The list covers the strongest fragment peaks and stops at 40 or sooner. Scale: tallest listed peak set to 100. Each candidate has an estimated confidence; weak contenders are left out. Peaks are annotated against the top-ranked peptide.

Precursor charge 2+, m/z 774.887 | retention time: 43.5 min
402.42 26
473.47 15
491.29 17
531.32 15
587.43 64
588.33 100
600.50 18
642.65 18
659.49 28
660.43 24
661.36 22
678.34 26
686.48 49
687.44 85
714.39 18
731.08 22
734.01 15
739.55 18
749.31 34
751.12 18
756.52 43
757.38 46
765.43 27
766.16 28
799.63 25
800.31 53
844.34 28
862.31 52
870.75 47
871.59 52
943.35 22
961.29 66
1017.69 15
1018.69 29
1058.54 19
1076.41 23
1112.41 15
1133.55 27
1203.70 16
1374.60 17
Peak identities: {"402.42": "y4", "473.47": "y5", "531.32": "b6", "588.33": "y6", "678.34": "b7", "687.44": "y7", "739.55": "y15++", "749.31": "b8", "766.16": "precursor-H2O++", "800.31": "y8", "844.34": "b9-H2O", "862.31": "b9", "871.59": "y9", "943.35": "b10-H2O", "961.29": "b10", "1018.69": "y10", "1058.54": "b11-H2O", "1076.41": "b11", "1133.55": "y11", "1374.60": "b15"}
Suggested sequence: ASEGADFALVN(+0.98)AGGIR 99%
Chemical formula: C66H105N19O24 | Monoisotopic mass: 1547.7580 Da | Intensity explained: 57% | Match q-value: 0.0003 | Observed mass: 1547.759 Da | Order not fixed by the main ion series: S2-A5, G13-I15

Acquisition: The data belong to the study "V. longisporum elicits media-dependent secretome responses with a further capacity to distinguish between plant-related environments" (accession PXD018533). Sample species: Verticillium longisporum. Experimental condition: strain: Vl43; material: culture supernatant (exoproteome); medium: simulated xylem medium; time: 4 days in test medium after 4 days pre-culture. The peptides result from digestion with trypsin. The fragmentation method was CID, and the measurements were made on LTQ Orbitrap Velos. MS2 resolution: low (0.5 m/z tolerance).